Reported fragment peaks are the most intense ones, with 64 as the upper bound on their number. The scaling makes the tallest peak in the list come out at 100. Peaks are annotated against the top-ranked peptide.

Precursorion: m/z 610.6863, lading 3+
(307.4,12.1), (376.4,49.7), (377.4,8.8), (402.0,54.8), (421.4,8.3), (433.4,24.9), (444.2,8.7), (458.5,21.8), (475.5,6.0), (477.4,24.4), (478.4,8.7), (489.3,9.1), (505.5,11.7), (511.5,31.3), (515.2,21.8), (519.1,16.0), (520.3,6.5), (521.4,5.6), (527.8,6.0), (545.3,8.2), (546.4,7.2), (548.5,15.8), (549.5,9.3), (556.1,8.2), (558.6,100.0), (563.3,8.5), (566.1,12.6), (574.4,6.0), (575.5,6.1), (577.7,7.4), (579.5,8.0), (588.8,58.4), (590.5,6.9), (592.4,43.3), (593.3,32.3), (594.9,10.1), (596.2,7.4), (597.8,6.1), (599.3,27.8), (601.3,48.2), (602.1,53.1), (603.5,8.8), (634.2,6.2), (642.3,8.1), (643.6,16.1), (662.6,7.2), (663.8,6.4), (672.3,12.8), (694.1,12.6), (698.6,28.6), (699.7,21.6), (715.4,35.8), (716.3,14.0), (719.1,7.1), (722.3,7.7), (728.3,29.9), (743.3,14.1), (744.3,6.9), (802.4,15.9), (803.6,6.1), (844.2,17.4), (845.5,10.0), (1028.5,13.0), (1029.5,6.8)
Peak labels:
* 376.4 = y1
* 377.4 = y1 13C
* 402.0 = b8(2+) or y5(2+)
* 444.2 = b4
* 458.5 = b9(2+) or y6(2+)
* 515.2 = y7(2+) or b10(2+)
* 545.3 = b5
* 558.6 = y8(2+)
* 563.3 = b11(2+)
* 592.4 = y3
* 643.6 = y10(2+)
* 694.1 = y11(2+)
* 715.4 = b7
* 716.3 = b7 13C
* 719.1 = b14-H2O(2+)
* 802.4 = b8 or y5
Sequence: SDQLTGLSLLPLSEK(tmt)
Confidence in the match: 99%
PTMs: a TMT 6/10/11-plex tag on K15
Calculated monoisotopic mass: 1829.0349 Da
Cleavages seen: 6 of 14
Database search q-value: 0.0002
Residues the ladder does not order: S1-L4, G6-L7, S8-P11, S13-E14

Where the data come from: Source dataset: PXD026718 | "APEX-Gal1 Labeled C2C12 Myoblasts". Sample origin: Mus musculus. The sample: strain: C2C12; material: myoblast cells; treatment: APEX-galectin-1 proximity labeling; extract: streptavidin enrichment of biotinylated proteins. The proteins were cleaved with trypsin. Instrument and fragmentation method: Orbitrap Fusion, CID. Fragments were measured at unit resolution, so match them within 0.5 m/z.